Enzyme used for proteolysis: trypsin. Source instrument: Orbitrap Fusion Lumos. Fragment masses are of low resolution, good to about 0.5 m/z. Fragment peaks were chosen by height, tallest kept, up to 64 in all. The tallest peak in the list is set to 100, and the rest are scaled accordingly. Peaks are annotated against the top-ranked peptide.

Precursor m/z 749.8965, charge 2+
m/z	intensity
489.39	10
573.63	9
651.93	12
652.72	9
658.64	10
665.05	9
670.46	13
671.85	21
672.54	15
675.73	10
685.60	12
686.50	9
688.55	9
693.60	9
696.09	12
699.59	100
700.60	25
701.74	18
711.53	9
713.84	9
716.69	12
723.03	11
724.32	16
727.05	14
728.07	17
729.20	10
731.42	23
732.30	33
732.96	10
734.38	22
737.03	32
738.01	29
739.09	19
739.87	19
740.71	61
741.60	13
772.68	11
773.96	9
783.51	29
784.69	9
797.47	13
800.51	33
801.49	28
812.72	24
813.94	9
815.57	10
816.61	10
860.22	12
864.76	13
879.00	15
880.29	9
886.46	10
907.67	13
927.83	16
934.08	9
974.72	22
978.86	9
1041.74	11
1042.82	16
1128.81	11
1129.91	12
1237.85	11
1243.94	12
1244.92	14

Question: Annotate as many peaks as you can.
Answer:
m/z 489.39: y4
m/z 699.59: y6 +PL
m/z 812.72: y7 +L
m/z 927.83: y8 +D
m/z 1041.74: y9 +N
m/z 1128.81: y10 +S
m/z 1243.94: y11 +D
m/z 800.51: b8
m/z 1237.85: b12
m/z 670.46: b7-NH3
m/z 783.51: b8-NH3
m/z 740.71: prec-H2O^2+
m/z 700.60: y6 M+1
m/z 784.69: b8-NH3 M+1

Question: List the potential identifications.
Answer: GVVDSNDLPLNISR (almost certain, 99%)

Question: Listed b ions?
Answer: b8 and b12.

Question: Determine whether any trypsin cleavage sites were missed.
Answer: Zero.

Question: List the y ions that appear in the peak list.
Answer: y4, y6, y7, y8, y9, y10 and y11.

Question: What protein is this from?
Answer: Histidine kinase/HSP90-like ATPase domain-containing protein (SELMODRAFT_271009, D8RPR8), residues 363 to 376 (other genes whose proteins hold it: 3).